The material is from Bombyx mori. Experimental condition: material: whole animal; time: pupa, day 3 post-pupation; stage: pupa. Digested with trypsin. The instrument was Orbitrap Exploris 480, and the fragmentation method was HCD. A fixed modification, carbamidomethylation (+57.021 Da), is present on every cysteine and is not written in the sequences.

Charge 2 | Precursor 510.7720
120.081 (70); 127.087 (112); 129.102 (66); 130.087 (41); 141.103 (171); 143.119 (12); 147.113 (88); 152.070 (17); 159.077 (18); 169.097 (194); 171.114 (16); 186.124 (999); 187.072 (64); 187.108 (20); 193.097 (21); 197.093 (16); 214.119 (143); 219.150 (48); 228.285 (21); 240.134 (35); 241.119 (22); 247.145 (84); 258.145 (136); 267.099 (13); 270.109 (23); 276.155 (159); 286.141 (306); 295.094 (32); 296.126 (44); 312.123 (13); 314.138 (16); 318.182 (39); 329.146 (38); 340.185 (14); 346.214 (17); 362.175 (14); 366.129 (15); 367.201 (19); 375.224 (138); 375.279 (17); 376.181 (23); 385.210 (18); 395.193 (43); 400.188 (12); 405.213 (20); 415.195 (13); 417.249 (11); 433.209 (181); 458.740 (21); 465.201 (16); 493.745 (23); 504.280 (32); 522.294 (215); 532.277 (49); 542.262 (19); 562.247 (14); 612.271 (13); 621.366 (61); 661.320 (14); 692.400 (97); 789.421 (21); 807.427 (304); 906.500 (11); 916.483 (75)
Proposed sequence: NVDAVFVEK, probability 0.99
Precursor mass error: +0.7 ppm; Matched intensity: 75%
Assignments:
120.081 (70) [immonium F]; 127.087 (112) [?]; 129.102 (66) [y1-H2O]; 130.087 (41) [y1-NH3]; 141.103 (171) [?]; 143.119 (12) [AV-CO internal]; 147.113 (88) [y1]; 152.070 (17) [?]; 159.077 (18) [DA-CO internal]; 169.097 (194) [?]; 171.114 (16) [AV internal]; 186.124 (999) [a2]; 187.072 (64) [DA internal]; 187.108 (20) [?]; 193.097 (21) [?]; 197.093 (16) [b2-NH3]; 214.119 (143) [b2]; 219.150 (48) [VF-CO internal]; 228.285 (21) [?]; 240.134 (35) [?]; 241.119 (22) [?]; 247.145 (84) [VF internal]; 258.145 (136) [y2-H2O]; 267.099 (13) [?]; 270.109 (23) [?]; 276.155 (159) [y2]; 286.141 (306) [VDA internal]; 295.094 (32) [?]; 296.126 (44) [?]; 312.123 (13) [b3-NH3]; 314.138 (16) [?]; 318.182 (39) [AVF internal]; 329.146 (38) [b3]; 340.185 (14) [?]; 346.214 (17) [VFV internal]; 362.175 (14) [?]; 366.129 (15) [?]; 367.201 (19) [?]; 375.224 (138) [y3]; 375.279 (17) [?]; 376.181 (23) [?]; 385.210 (18) [VDAV internal]; 395.193 (43) [?]; 400.188 (12) [b4]; 405.213 (20) [?]; 415.195 (13) [?]; 417.249 (11) [AVFV internal]; 433.209 (181) [DAVF internal]; 458.740 (21) [?]; 465.201 (16) [?]; 493.745 (23) [?]; 504.280 (32) [y4-H2O]; 522.294 (215) [y4]; 532.277 (49) [?]; 542.262 (19) [?]; 562.247 (14) [?]; 612.271 (13) [?]; 621.366 (61) [y5]; 661.320 (14) [?]; 692.400 (97) [y6]; 789.421 (21) [y7-H2O]; 807.427 (304) [y7]; 906.500 (11) [y8]; 916.483 (75) [?]